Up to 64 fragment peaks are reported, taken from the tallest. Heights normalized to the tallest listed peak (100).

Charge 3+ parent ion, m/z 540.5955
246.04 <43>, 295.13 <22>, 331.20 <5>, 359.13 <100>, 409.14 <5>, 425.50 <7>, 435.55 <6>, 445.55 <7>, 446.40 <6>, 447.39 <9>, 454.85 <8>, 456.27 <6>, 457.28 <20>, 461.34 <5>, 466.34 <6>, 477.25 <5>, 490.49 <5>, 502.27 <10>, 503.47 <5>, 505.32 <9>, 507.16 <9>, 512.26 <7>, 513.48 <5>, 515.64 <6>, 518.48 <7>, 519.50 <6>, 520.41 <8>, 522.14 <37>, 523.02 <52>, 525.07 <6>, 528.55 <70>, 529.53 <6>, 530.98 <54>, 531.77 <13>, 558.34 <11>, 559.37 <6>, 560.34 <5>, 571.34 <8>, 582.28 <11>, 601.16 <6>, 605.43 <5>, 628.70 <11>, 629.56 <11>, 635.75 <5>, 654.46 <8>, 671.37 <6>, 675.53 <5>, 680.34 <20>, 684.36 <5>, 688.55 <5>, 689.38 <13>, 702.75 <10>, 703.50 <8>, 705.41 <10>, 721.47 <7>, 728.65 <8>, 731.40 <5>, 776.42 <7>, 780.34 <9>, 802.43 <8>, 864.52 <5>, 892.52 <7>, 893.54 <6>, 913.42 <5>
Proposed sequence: IETTNGDISMTPGQR
Assignment confidence: 0.99
PTMs: none; Precursor error: +1.6 ppm; Matched intensity: 12%; Bond coverage: 5 of 14; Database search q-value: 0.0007; Source protein: ATPase components of ABC transporters with duplicated ATPase domains (SAMN02745229_00952, A0A1M5W8L7); Protein positions: 51-65; Organism: Butyrivibrio fibrisolvens; Neutral mass: 1618.765 Da
Identified fragments: {"y4": 457.28, "y5": 558.34, "b11++": 582.28, "y6-H2O": 671.37, "y13-H2O++": 680.34, "y6": 689.38, "b7": 731.40, "y7": 776.42}

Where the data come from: Recorded for this sample: medium: YCFA medium. Protein cleavage by trypsin. Peptide fragmentation: CID. MS2 resolution: low (0.5 m/z tolerance).